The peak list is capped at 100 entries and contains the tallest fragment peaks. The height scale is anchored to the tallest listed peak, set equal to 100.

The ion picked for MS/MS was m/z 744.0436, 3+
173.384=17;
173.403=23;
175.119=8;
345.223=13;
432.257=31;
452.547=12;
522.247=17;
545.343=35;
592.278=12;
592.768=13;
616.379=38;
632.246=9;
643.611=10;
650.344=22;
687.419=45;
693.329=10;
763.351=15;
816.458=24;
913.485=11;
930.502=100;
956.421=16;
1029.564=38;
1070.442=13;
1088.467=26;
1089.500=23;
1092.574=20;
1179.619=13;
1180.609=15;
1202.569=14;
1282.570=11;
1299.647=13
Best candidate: GTPGM[Oxidation]SGADLANLVNEAALSAVR
Confidence in the match: high
Calculated mass: 2229.1059 Da
Error: +1.4 ppm
Taxon: Ferrimicrobium acidiphilum
Order not shown by the fragments: G1-N12, A21-V22
Assigned peaks: 175.119 y1 | 345.223 y3 | 432.257 y4 | 545.343 y5 | 616.379 y6 | 687.419 y7 | 816.458 y8 | 913.485 y9-17 | 930.502 y9 | 956.421 b11-18 | 1029.564 y10 | 1070.442 b12-18 | 1088.467 b12

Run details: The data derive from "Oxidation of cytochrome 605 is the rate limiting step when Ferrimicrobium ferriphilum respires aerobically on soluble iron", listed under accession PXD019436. Origin (species): Ferrimicrobium acidiphilum DSM 19497. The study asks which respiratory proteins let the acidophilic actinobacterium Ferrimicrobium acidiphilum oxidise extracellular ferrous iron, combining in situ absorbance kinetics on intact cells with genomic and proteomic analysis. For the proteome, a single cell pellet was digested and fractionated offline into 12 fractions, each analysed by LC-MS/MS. The sample: run type: fraction series; strain: DSM 19497; material: cells; fraction: basic reverse phase fraction 02. The enzyme used for digestion was trypsin. Measured on Orbitrap Fusion (HCD).